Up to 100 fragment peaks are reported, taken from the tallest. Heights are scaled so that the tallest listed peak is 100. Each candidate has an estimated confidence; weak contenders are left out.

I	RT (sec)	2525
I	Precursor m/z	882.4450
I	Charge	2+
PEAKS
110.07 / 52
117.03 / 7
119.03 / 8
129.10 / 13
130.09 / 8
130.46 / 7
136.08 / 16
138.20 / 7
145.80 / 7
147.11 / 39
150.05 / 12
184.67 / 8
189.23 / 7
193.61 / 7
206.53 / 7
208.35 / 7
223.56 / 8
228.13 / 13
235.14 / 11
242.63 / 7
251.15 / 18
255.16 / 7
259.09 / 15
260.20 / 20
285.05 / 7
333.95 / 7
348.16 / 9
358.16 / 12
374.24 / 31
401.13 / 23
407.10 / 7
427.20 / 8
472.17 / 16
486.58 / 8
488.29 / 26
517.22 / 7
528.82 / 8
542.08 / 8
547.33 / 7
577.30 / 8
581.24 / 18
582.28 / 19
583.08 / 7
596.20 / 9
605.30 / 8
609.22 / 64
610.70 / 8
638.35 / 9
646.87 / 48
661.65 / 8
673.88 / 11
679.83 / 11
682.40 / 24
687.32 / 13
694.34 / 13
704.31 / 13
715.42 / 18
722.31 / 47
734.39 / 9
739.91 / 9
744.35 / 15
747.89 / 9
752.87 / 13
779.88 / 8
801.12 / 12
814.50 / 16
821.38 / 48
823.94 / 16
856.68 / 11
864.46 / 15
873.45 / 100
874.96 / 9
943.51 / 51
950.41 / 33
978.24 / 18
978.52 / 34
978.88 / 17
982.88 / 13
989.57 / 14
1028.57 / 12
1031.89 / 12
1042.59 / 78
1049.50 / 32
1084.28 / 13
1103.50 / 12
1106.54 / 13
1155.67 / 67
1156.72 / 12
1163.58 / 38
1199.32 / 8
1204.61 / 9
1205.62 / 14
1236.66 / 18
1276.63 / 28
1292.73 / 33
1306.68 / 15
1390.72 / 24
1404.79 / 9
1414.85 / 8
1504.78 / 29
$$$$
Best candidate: [Acetyl]-ENDAHLVEVNLNNIK, 99%
Modifications: acetylation on the N-terminus
Elemental formula: C75H122N22O27
Precursor error: -5.4 ppm
Matched intensity: 57%
Protein match: Tropomodulin-3 (TMOD3, Q9NYL9)
Protein positions: 195-209
Order not shown by the fragments: E1-N2
Explained peaks: y1 (147.11), y2 (260.20), y3 (374.24), y4 (488.29), y6 (715.42), y8 (943.51), y9 (1042.59), y10 (1155.67), y11 (1292.73), y11(2+) (646.87), y12(2+) (682.40), y13(2+) (739.91), b3 (401.13), b4 (472.17), b5 (609.22), b6 (722.31), b7 (821.38), b8 (950.41), b9 (1049.50), b10(2+) (582.28), b11 (1276.63), b13(2+) (752.87), y1-18 (129.10), y1-17 (130.09), y11-17(2+) (638.35), y12-17(2+) (673.88), b12-17(2+) (687.32), b13-17(2+) (744.35), p-18(2+) (873.45), int(NL) (228.13), int(HL) (251.15), imm(H) (110.07)

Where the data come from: The specimen is from Homo sapiens. enzyme=trypsin. The peptide ions were fragmented by HCD.